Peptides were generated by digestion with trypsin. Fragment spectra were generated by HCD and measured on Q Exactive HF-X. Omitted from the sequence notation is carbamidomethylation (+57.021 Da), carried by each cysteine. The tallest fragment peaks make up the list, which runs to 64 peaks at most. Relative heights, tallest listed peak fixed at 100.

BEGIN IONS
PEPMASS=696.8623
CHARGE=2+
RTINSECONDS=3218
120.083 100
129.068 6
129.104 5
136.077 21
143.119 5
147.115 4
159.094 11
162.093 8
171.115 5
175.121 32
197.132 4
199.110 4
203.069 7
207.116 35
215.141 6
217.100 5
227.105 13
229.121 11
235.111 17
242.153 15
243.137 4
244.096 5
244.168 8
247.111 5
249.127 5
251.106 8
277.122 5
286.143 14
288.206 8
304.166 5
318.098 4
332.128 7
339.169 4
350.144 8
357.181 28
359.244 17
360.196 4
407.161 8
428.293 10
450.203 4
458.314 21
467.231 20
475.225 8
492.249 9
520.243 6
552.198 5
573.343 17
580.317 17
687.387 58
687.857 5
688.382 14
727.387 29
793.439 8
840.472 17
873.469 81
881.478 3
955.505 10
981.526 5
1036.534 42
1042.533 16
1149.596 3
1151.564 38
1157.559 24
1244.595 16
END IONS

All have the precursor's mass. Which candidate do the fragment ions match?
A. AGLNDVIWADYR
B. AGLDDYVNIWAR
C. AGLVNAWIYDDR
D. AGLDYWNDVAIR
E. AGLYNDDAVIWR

It's D: AGLDYWNDVAIR.

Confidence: confident
Assigned peaks:
y1 +R 175.121
y2 +I 288.206
y3 +A 359.244
y4 +V 458.314
y5 +D 573.343
y6 +N 687.387
y7 +W 873.469
y8 +Y 1036.534
y9 +D 1151.564
b2 +AG 129.068
b3 +L 242.153
b4 +D 357.181
b5 +Y 520.243
b4-H2O 339.169
a5 492.249
prec-H2O++ 687.857
internal GL-CO 143.119
internal GL 171.115
internal LD 229.121
internal GLD 286.143
imm Y 136.077
imm W 159.094